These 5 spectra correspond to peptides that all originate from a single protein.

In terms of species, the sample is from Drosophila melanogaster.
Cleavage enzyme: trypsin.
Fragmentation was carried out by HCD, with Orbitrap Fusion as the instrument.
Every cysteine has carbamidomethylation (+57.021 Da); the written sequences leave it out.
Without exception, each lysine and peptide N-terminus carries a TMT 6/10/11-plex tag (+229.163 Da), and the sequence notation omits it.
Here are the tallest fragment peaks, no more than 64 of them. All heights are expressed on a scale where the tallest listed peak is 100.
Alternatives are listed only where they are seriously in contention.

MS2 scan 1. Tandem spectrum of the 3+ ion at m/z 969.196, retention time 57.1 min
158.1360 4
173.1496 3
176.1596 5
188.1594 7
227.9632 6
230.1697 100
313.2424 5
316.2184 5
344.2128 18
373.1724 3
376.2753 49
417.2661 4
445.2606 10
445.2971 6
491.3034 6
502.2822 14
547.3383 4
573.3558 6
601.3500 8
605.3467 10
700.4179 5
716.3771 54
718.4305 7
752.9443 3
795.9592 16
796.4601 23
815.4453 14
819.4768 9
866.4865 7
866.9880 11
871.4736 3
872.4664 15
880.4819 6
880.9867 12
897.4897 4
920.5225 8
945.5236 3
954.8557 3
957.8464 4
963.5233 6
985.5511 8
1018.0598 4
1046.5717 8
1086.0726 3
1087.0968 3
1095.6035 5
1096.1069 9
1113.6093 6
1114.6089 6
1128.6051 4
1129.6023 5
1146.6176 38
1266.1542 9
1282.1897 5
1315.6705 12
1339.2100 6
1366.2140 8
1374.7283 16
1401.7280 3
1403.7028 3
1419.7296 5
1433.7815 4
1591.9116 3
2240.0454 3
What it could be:
#1 NTGVDVGLQSDSKPETTLNDK: secure
Peak identities:
158.1360 4 none
173.1496 3 none
176.1596 5 none
188.1594 7 none
227.9632 6 none
230.1697 100 intact tag
313.2424 5 none
316.2184 5 a1
344.2128 18 b1
373.1724 3 TGVD internal
376.2753 49 y1
417.2661 4 a2
445.2606 10 b2
445.2971 6 SK internal
491.3034 6 y2
502.2822 14 b3
547.3383 4 none
573.3558 6 a4
601.3500 8 b4
605.3467 10 y3
700.4179 5 y4-H2O
716.3771 54 b5
718.4305 7 y4
752.9443 3 none
795.9592 16 y10++
796.4601 23 y10++ isotope
815.4453 14 b6
819.4768 9 y5
866.4865 7 none
866.9880 11 none
871.4736 3 b13-H2O++
872.4664 15 b7
880.4819 6 b13++
880.9867 12 b13++ isotope
897.4897 4 none
920.5225 8 y6
945.5236 3 none
954.8557 3 none
957.8464 4 none
963.5233 6 prec-NH3+++
985.5511 8 b8
1018.0598 4 none
1046.5717 8 none
1086.0726 3 b17-NH3++
1087.0968 3 y16-NH3++
1095.6035 5 y16++
1096.1069 9 y16++ isotope
1113.6093 6 b9
1114.6089 6 b9 isotope
1128.6051 4 y8-H2O
1129.6023 5 y8-NH3
1146.6176 38 y8
1266.1542 9 none
1282.1897 5 none
1315.6705 12 b11
1339.2100 6 none
1366.2140 8 none
1374.7283 16 none
1401.7280 3 none
1403.7028 3 none
1419.7296 5 none
1433.7815 4 none
1591.9116 3 none
2240.0454 3 none

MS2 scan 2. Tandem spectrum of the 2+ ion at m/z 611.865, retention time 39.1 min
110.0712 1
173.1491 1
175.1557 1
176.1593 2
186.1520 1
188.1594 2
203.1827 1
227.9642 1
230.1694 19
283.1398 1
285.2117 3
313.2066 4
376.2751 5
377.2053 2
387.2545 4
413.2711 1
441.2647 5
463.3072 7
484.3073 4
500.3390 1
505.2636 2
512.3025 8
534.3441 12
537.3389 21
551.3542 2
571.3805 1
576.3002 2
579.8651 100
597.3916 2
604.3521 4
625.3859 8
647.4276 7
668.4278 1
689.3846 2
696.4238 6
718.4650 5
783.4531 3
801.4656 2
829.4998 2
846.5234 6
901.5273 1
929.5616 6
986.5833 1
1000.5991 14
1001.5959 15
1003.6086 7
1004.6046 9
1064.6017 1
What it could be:
#1 M(+15.99)QAIASK: secure
Peak identities:
110.0712 1 none
173.1491 1 none
175.1557 1 none
176.1593 2 none
186.1520 1 none
188.1594 2 none
203.1827 1 none
227.9642 1 none
230.1694 19 intact tag
283.1398 1 none
285.2117 3 none
313.2066 4 none
376.2751 5 y1
377.2053 2 b1
387.2545 4 none
413.2711 1 none
441.2647 5 b2-CH4SO
463.3072 7 y2
484.3073 4 none
500.3390 1 none
505.2636 2 b2
512.3025 8 b3-CH4SO
534.3441 12 y3
537.3389 21 none
551.3542 2 none
571.3805 1 none
576.3002 2 b3
579.8651 100 prec-CH4SO++
597.3916 2 none
604.3521 4 none
625.3859 8 b4-CH4SO
647.4276 7 y4
668.4278 1 none
689.3846 2 b4
696.4238 6 b5-CH4SO
718.4650 5 y5
783.4531 3 b6-CH4SO
801.4656 2 none
829.4998 2 y6-NH3
846.5234 6 y6
901.5273 1 none
929.5616 6 none
986.5833 1 none
1000.5991 14 none
1001.5959 15 none
1003.6086 7 none
1004.6046 9 none
1064.6017 1 none

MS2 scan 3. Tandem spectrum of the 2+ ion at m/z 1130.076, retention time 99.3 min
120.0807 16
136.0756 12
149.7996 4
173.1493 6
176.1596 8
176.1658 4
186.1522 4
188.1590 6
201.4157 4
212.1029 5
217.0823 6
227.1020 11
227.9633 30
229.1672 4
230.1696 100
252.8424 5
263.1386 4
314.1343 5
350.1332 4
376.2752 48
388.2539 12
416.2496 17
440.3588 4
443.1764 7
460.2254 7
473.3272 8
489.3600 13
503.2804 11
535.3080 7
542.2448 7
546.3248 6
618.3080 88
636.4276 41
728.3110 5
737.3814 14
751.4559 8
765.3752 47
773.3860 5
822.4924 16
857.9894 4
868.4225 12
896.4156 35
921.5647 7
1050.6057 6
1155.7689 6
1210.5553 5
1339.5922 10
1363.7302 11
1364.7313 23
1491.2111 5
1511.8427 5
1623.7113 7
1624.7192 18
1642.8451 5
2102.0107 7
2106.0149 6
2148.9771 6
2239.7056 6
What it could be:
#1 WSDFMPESEVADFIK: secure
Peak identities:
120.0807 16 immonium F
136.0756 12 none
149.7996 4 none
173.1493 6 none
176.1596 8 none
176.1658 4 none
186.1522 4 none
188.1590 6 none
201.4157 4 none
212.1029 5 none
217.0823 6 ES internal
227.1020 11 PE internal
227.9633 30 none
229.1672 4 none
230.1696 100 intact tag
252.8424 5 none
263.1386 4 none
314.1343 5 PES internal
350.1332 4 SDF internal
376.2752 48 y1
388.2539 12 a1
416.2496 17 b1
440.3588 4 none
443.1764 7 PESE internal
460.2254 7 none
473.3272 8 none
489.3600 13 y2
503.2804 11 b2
535.3080 7 none
542.2448 7 PESEV internal
546.3248 6 none
618.3080 88 b3
636.4276 41 y3
728.3110 5 none
737.3814 14 a4
751.4559 8 y4
765.3752 47 b4
773.3860 5 none
822.4924 16 y5
857.9894 4 none
868.4225 12 a5
896.4156 35 b5
921.5647 7 y6
1050.6057 6 y7
1155.7689 6 none
1210.5553 5 none
1339.5922 10 none
1363.7302 11 y10
1364.7313 23 none
1491.2111 5 none
1511.8427 5 none
1623.7113 7 b12
1624.7192 18 none
1642.8451 5 none
2102.0107 7 none
2106.0149 6 none
2148.9771 6 none
2239.7056 6 none

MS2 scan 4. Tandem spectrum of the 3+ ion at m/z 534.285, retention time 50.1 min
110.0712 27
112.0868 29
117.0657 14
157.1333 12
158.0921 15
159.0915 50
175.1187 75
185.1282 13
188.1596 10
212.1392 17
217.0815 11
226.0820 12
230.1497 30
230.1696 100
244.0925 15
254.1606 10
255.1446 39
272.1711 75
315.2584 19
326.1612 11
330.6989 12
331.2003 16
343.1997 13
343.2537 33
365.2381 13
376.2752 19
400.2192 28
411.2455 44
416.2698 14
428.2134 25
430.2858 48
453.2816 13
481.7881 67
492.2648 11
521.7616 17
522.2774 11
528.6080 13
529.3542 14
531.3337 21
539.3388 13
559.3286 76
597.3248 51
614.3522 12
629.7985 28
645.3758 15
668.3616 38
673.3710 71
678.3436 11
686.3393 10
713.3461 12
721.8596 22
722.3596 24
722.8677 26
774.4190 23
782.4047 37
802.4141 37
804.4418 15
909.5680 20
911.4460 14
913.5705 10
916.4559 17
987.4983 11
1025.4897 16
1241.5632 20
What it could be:
#1 LSENENAWRPR: secure
Peak identities:
110.0712 27 none
112.0868 29 immonium R-NH3
117.0657 14 none
157.1333 12 none
158.0921 15 y1-NH3
159.0915 50 immonium W
175.1187 75 y1
185.1282 13 none
188.1596 10 none
212.1392 17 none
217.0815 11 SE internal
226.0820 12 EN-H2O internal
230.1497 30 none
230.1696 100 intact tag
244.0925 15 EN internal
254.1606 10 y2-H2O
255.1446 39 y2-NH3
272.1711 75 y2
315.2584 19 a1
326.1612 11 none
330.6989 12 none
331.2003 16 none
343.1997 13 y5++
343.2537 33 b1
365.2381 13 none
376.2752 19 none
400.2192 28 y6++
411.2455 44 y3-NH3
416.2698 14 none
428.2134 25 none
430.2858 48 b2
453.2816 13 none
481.7881 67 none
492.2648 11 none
521.7616 17 y8++
522.2774 11 none
528.6080 13 prec-NH3+++
529.3542 14 none
531.3337 21 a3
539.3388 13 none
559.3286 76 b3
597.3248 51 y4-NH3
614.3522 12 y4
629.7985 28 y10++
645.3758 15 a4
668.3616 38 y5-NH3
673.3710 71 b4
678.3436 11 none
686.3393 10 none
713.3461 12 none
721.8596 22 none
722.3596 24 none
722.8677 26 none
774.4190 23 a5
782.4047 37 y6-NH3
802.4141 37 b5
804.4418 15 none
909.5680 20 none
911.4460 14 y7-NH3
913.5705 10 none
916.4559 17 b6
987.4983 11 b7
1025.4897 16 y8-NH3
1241.5632 20 y10-NH3

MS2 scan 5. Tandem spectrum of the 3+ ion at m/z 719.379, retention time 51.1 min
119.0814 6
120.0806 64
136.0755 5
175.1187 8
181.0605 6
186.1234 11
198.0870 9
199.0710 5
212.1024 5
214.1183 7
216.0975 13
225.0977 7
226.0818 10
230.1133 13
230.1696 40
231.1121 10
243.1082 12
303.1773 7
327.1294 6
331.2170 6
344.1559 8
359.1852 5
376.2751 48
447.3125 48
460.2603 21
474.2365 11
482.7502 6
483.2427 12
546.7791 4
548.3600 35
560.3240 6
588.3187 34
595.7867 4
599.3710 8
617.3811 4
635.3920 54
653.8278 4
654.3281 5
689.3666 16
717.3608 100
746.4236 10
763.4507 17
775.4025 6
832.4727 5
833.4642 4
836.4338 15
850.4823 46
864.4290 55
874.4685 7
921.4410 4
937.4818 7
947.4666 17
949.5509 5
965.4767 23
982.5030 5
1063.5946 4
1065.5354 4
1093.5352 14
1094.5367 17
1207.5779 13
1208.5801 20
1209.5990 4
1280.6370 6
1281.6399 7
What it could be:
#1 TEQEFTQNVSQSTAK: secure
Peak identities:
119.0814 6 none
120.0806 64 immonium F
136.0755 5 none
175.1187 8 none
181.0605 6 none
186.1234 11 NV-CO internal
198.0870 9 SQ-H2O internal
199.0710 5 none
212.1024 5 TQ-H2O internal
214.1183 7 NV internal
216.0975 13 SQ internal
225.0977 7 none
226.0818 10 none
230.1133 13 TQ internal
230.1696 40 intact tag
231.1121 10 none
243.1082 12 QN internal
303.1773 7 none
327.1294 6 none
331.2170 6 b1
344.1559 8 TQN internal
359.1852 5 none
376.2751 48 y1
447.3125 48 y2
460.2603 21 b2
474.2365 11 none
482.7502 6 none
483.2427 12 none
546.7791 4 none
548.3600 35 y3
560.3240 6 a3
588.3187 34 b3
595.7867 4 none
599.3710 8 none
617.3811 4 y4-H2O
635.3920 54 y4
653.8278 4 none
654.3281 5 none
689.3666 16 a4
717.3608 100 b4
746.4236 10 y5-NH3
763.4507 17 y5
775.4025 6 none
832.4727 5 y6-H2O
833.4642 4 none
836.4338 15 a5
850.4823 46 y6
864.4290 55 b5
874.4685 7 none
921.4410 4 none
937.4818 7 a6
947.4666 17 b6-H2O
949.5509 5 y7
965.4767 23 b6
982.5030 5 none
1063.5946 4 y8
1065.5354 4 a7
1093.5352 14 b7
1094.5367 17 b7 isotope
1207.5779 13 b8
1208.5801 20 none
1209.5990 4 none
1280.6370 6 none
1281.6399 7 none

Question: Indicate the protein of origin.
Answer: Eukaryotic translation initiation factor 4G1, isoform B (eIF4G1, A8DZ29).